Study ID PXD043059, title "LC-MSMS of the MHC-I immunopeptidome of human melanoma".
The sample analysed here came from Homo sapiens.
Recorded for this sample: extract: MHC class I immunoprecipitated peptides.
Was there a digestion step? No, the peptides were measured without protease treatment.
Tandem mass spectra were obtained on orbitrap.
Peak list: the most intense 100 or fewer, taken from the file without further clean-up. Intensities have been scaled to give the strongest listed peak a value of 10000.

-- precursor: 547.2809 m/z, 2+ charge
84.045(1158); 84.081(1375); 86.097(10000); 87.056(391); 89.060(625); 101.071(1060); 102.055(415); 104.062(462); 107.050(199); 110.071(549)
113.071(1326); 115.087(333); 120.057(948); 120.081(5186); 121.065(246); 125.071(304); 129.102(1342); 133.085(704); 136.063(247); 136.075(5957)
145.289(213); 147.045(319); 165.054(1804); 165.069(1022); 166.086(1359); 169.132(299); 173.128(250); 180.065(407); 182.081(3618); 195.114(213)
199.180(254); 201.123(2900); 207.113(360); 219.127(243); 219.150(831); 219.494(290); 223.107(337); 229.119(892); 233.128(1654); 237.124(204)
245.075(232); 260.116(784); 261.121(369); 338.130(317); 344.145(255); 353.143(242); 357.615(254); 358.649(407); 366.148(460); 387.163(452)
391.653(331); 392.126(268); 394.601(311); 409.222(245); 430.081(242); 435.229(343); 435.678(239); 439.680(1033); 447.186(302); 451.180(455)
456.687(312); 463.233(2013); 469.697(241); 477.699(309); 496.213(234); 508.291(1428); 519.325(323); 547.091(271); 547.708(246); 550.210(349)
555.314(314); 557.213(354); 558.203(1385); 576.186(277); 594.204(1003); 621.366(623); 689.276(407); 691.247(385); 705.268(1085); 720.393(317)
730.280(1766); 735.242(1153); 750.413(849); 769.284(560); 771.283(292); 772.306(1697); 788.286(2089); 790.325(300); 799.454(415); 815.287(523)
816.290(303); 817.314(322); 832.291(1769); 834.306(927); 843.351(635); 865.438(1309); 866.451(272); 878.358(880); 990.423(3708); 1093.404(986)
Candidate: DLDEIVARY (prob. 0.99)
Modified residues: none; Chemical formula: C48H76N12O17; Calculated monoisotopic mass: 1092.5451 Da; Mass error: +1.9 ppm; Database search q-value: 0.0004; Source protein: Transcription elongation factor SPT6 (SUPT6H, Q7KZ85); Residues: 1407-1415; Neutral mass: 1092.547 Da; Order not shown by the fragments: D1-L2, A7-R8
Peak annotations: 182.081 is y1; 409.222 is y3; 508.291 is y4; 621.366 is y5; 750.413 is y6; 865.438 is y7; 229.119 is b2; 344.145 is b3; 201.123 is a2; 84.045 is Imm-E-H2O; 86.097 is Imm-L/I; 102.055 is Imm-E; 136.075 is Imm-Y